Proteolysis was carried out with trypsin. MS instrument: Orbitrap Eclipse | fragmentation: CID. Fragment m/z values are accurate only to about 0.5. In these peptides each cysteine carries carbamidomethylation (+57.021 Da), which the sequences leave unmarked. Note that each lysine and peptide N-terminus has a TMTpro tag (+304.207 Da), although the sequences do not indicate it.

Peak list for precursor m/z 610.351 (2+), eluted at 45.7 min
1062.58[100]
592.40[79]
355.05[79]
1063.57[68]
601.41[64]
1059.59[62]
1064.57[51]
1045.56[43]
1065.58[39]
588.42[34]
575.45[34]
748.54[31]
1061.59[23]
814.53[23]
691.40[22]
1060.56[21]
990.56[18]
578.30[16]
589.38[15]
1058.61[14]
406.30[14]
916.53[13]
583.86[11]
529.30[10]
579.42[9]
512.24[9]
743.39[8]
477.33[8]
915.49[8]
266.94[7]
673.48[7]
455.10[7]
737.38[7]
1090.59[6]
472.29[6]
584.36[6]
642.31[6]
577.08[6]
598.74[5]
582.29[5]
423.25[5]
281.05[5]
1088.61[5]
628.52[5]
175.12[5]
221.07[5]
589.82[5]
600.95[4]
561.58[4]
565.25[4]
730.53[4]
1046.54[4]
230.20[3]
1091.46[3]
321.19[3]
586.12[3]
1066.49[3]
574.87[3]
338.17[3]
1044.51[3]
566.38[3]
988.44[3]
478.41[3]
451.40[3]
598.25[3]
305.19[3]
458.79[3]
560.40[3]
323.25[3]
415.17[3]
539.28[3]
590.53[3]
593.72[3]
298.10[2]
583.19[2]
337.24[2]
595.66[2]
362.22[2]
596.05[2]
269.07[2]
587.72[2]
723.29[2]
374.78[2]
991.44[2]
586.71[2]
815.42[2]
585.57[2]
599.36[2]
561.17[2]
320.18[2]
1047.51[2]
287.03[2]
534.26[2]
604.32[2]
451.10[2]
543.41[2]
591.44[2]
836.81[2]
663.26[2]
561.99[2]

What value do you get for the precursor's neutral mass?
It comes to 1218.687 Da, via (m/z − 1.00728) × 2.

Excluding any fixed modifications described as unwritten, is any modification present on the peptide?
No modification to report.

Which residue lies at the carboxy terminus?
Arginine, R.

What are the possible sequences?
TATLGPAER - secure

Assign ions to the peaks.
* 175.12 = y1
* 406.30 = b1
* 472.29 = y4
* 477.33 = b2
* 478.41 = b2 iso1
* 512.24 = y5-NH3
* 529.30 = y5
* 560.40 = b3-H2O
* 578.30 = b3
* 601.41 = parent-H2O(2+)
* 642.31 = y6
* 673.48 = b4-H2O
* 691.40 = b4
* 730.53 = b5-H2O
* 743.39 = y7
* 748.54 = b5
* 814.53 = y8
* 815.42 = y8 iso1
* 916.53 = b7
* 1045.56 = b8
* 1046.54 = b8 iso1

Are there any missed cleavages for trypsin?
Missed sites: 0.

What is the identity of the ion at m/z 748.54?
The peak at m/z 748.54 is assigned to b5, which represents the first 5 residues (TATLG), charge 1+.

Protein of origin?
glycerol-3-phosphate dehydrogenase (KY5_4861, A0A291QDU9), residues 3 to 11.

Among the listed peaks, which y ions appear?
y1, y4, y5, y6, y7 and y8.